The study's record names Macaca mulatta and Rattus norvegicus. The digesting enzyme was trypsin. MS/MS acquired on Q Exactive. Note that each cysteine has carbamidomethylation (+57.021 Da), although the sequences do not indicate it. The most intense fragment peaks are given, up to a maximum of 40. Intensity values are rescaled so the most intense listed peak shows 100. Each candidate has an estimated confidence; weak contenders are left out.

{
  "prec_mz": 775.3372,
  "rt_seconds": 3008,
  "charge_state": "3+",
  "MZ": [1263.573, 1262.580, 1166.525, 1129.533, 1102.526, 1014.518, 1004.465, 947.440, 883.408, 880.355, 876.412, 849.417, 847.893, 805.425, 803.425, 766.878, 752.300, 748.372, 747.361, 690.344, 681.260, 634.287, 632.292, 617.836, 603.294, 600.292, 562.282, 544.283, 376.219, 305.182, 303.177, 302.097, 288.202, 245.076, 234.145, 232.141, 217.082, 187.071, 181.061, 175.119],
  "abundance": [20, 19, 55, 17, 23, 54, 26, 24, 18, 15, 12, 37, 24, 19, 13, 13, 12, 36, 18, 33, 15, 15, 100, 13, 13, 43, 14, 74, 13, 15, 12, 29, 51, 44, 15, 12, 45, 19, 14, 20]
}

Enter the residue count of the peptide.
25 amino acid residues.

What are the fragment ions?
234.145 y2+; 305.182 y3+; 376.219 y4+; 562.282 y6+; 690.344 y8+; 803.425 y9+; 1014.518 y11+; 1129.533 y12+; 847.893 y18++; 883.408 y19++; 947.440 y21++; 245.076 b2+; 302.097 b3+; 752.300 b16-H2O++; 217.082 a2+

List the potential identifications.
DEGEGAAGAGDHQDPNLGAGEAASK
Certainty: confident

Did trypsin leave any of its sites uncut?
None.

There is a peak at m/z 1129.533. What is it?
What appears at m/z 1129.533 is y12+, namely the last 12 residues (DPNLGAGEAASK), charge 1+.